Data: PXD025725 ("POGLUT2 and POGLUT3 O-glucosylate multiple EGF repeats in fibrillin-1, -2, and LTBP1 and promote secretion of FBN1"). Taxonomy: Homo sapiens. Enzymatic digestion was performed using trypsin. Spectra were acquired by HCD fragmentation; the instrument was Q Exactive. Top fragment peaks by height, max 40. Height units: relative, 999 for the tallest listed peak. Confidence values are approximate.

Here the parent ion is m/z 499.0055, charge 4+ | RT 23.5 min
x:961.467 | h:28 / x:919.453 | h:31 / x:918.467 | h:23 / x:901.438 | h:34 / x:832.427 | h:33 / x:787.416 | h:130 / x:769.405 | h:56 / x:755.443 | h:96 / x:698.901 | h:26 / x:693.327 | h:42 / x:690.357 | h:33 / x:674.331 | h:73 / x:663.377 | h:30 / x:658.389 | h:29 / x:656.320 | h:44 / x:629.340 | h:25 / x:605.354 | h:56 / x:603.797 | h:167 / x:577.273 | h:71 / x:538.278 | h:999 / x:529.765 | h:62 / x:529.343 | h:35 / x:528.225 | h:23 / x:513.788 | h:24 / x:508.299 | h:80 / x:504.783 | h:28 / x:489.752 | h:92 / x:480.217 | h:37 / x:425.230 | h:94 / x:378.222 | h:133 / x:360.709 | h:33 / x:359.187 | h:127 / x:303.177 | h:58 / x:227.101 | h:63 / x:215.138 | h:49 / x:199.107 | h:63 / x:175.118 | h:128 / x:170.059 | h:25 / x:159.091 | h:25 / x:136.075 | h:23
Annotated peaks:
  175.12 y1
  199.11 int. PE-CO
  227.10 int. PE
  359.19 y8+++
  360.71 y5++
  425.23 y6++
  489.75 y7++
  529.77 y8-NH3++
  538.28 y8++
  603.80 y9++
  656.32 b6-H2O
  674.33 b6
  769.41 b7-H2O
  787.42 b7
  832.43 y6-NH3
  961.47 y7-NH3
Leading candidate: LKTEDSLMPEEEFLRR [strong]
Modified residues: none
Chemical formula: C86H141N23O29S
Precursor mass error: -2.9 ppm
Explained intensity: 68%
Cleavages seen: 7 of 15
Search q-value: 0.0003
Protein match: Splicing factor 3A subunit 1 (SF3A1, Q15459)
Protein positions: 685-700
Taxon: Homo sapiens
Order not fixed by the main ion series: L1-S6, E12-R15